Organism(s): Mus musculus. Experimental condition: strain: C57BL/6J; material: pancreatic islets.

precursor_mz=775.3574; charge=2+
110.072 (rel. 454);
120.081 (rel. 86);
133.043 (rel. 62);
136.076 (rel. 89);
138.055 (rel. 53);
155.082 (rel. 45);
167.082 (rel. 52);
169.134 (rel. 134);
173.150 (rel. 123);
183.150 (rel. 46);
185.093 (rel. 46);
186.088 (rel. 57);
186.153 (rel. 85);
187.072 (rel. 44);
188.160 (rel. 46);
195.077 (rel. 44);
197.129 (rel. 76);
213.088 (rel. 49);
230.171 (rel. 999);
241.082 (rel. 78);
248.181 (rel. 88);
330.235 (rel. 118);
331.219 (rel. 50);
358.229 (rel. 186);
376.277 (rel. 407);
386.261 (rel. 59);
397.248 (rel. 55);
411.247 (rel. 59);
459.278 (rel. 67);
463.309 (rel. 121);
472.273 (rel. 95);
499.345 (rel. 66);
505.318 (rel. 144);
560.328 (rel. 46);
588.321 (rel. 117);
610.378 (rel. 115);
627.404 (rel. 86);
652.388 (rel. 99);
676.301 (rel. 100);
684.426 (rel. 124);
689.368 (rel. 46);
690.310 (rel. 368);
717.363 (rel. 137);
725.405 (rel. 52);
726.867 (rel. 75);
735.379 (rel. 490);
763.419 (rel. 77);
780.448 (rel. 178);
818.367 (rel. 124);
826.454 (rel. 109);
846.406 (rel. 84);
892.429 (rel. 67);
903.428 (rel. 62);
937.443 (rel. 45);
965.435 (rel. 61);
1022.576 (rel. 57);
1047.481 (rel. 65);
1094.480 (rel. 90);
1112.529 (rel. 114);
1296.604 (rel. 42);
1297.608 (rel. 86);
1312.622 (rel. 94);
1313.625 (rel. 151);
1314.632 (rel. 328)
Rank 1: (tmt)-QTQ(deam)M(ox)ET(ph)EK(tmt) 80%; or (tmt)-QT(ph)Q(deam)M(ox)ETEK(tmt) 5%
Localization is not certain.
Protein: Presequence protease, mitochondrial (Pitrm1, Q8K411); Residues: 514-521; Protein's organism: Mus musculus
Marked peaks (first sequence):
- 230.17: cleaved tag
- 330.24: a1
- 358.23: b1
- 376.28: y1
- 459.28: b2
- 505.32: y2
- 560.33: a3
- 588.32: b3